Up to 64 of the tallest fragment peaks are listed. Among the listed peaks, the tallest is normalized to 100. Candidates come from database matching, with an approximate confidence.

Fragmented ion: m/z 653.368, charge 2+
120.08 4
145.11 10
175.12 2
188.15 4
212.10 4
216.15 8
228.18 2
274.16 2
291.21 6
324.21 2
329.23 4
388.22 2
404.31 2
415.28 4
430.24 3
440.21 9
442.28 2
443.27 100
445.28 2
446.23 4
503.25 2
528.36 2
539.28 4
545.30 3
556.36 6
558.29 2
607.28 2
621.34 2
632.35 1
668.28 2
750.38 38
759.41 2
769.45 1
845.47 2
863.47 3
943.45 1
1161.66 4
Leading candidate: [iTRAQ4plex]-ALNLPNVC[Methylthio]K[iTRAQ4plex]
Posterior probability: 99%
Mods: an iTRAQ 4-plex tag on the N-terminus, methylthio (MMTS) blocking on C8 and an iTRAQ 4-plex tag on K9
Monoisotopic mass: 1304.7188 Da
Observed mass: 1304.721 Da
Residues whose order the peaks leave open: P5-N6
Marked peaks: tag ion 145.11, a1 188.15, int PN 212.10, b1 216.15, y1 291.21, b2 329.23, a3 415.28, y2 440.21, b3 443.27, a4 528.36, y3 539.28, b4 556.36, y5 750.38, y6 863.47

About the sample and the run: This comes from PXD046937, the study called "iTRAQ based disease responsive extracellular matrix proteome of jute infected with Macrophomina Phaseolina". The sample comes from Corchorus olitorius. The study asks how the extracellular matrix (cell wall) proteome of jute seedlings changes over time after infection with the stem rot fungus Macrophomina phaseolina. An uninfected control and samples taken at 24, 48 and 96 hours post infection were labelled with iTRAQ 4-plex, pooled, split by SCX into eight fractions and analysed by LC-MS/MS, with four biological replicates described. Protein digestion was performed with trypsin. The peptides were measured on TripleTOF 6600.